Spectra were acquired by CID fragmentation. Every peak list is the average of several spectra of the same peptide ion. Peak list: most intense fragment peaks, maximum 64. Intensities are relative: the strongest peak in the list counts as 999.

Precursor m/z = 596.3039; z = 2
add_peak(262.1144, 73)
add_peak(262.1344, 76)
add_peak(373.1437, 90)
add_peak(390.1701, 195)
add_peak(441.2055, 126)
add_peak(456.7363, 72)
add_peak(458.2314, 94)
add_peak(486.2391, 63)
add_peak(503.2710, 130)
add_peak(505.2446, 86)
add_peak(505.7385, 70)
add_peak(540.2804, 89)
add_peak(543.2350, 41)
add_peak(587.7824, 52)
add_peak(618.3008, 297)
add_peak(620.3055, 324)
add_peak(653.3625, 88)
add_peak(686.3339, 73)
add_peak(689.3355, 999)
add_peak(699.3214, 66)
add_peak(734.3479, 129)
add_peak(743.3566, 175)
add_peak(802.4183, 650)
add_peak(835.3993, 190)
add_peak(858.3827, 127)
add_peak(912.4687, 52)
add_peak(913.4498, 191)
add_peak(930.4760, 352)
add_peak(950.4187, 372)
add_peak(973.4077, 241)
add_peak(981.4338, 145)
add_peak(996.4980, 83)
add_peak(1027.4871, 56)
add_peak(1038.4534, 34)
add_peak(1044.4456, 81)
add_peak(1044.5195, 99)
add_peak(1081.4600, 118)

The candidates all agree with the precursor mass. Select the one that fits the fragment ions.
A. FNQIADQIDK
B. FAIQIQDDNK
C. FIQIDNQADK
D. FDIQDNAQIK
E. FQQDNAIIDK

Candidate A. Match counts for b and y ions: 7 for A, 1 for B, 3 for C, 1 for D and 3 for E.

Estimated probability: 0.99
Ion assignments: [(802.4183, "y7"), (930.4760, "b8"), (618.3008, "y5"), (390.1701, "b3"), (913.4498, "b8-NH3"), (1044.5195, "y9"), (373.1437, "b3-NH3"), (262.1344, "y2"), (262.1144, "b2"), (456.7363, "y8-H2O^2"), (486.2391, "b4-NH3"), (1027.4871, "b9-H2O"), (587.7824, "precursor-NH3^2"), (912.4687, "b8-H2O")]